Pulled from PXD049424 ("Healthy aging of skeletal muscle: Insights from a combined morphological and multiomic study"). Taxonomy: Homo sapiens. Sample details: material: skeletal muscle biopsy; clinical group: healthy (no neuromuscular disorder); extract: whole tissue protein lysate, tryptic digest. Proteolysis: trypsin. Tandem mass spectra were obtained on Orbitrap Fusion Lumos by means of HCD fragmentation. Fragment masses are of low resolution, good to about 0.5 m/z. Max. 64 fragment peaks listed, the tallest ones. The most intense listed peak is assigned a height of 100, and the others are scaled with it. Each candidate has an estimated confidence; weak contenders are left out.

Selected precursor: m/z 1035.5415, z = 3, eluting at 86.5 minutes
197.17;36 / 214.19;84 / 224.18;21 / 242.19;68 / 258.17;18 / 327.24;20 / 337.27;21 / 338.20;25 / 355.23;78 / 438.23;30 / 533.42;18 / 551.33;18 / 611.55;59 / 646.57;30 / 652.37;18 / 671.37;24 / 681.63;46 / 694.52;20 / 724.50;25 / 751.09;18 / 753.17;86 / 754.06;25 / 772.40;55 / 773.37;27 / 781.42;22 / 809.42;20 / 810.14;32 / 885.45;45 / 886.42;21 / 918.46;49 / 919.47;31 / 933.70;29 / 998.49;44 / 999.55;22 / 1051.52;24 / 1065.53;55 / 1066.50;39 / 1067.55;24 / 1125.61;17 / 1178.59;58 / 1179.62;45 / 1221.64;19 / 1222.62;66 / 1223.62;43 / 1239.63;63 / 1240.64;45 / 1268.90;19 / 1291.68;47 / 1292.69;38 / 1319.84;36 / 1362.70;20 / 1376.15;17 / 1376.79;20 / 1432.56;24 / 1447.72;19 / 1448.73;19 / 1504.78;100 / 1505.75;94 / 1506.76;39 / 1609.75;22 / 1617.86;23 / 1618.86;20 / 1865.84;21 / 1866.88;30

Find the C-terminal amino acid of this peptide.
Lysine, written K.

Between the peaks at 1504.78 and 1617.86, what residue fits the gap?
A difference of 113.08 is observed; it matches leucine or isoleucine (L/I), residue mass 113.08.

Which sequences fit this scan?
QLLLTADDRVNPC(+47.98)IGGVILFHETLYQK
ID confidence: fairly high
Lower-ranked matches: none in contention

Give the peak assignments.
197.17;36 ? / 214.19;84 a2 / 224.18;21 b2-H2O / 242.19;68 b2 / 258.17;18 y2-NH3 / 327.24;20 a3 / 337.27;21 b3-H2O / 338.20;25 b3-NH3 / 355.23;78 b3 / 438.23;30 y3 / 533.42;18 y8²⁺ / 551.33;18 y4 / 611.55;59 ? / 646.57;30 y10²⁺ / 652.37;18 y5 / 671.37;24 ? / 681.63;46 ? / 694.52;20 ? / 724.50;25 y12²⁺ / 751.09;18 ? / 753.17;86 y13²⁺ / 754.06;25 ? / 772.40;55 ? / 773.37;27 ? / 781.42;22 y6 / 809.42;20 y14²⁺ / 810.14;32 ? / 885.45;45 y15²⁺ / 886.42;21 ? / 918.46;49 y7 / 919.47;31 y7 M+1 / 933.70;29 y16²⁺ / 998.49;44 ? / 999.55;22 ? / 1051.52;24 ? / 1065.53;55 y8 / 1066.50;39 y8 M+1 / 1067.55;24 ? / 1125.61;17 b10 / 1178.59;58 y9 / 1179.62;45 y9 M+1 / 1221.64;19 b11-H2O / 1222.62;66 b11-NH3 / 1223.62;43 b11-NH3 M+1 / 1239.63;63 b11 / 1240.64;45 b11 M+1 / 1268.90;19 y22²⁺ or b23-H2O²⁺ / 1291.68;47 y10 / 1292.69;38 y10 M+1 / 1319.84;36 ? / 1362.70;20 ? / 1376.15;17 y24²⁺ / 1376.79;20 ? / 1432.56;24 y25²⁺ / 1447.72;19 y12 / 1448.73;19 y12 M+1 / 1504.78;100 y13 / 1505.75;94 y13 M+1 / 1506.76;39 ? / 1609.75;22 ? / 1617.86;23 y14 / 1618.86;20 y14 M+1 / 1865.84;21 y16 / 1866.88;30 y16 M+1

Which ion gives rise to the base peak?
The ion y13 gives the peak at m/z 1504.78; it corresponds to the last 13 residues (GGVILFHETLYQK), charge 1+.

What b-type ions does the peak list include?
b2, b3, b10 and b11.

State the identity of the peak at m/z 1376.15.
m/z 1376.15 is due to y24²⁺, that is, the last 24 residues (LTADDRVNPCIGGVILFHETLYQK), charge 2+.

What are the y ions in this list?
y3, y4, y5, y6, y7, y8, y9, y10, y12, y13, y14, y15, y16, y24 and y25.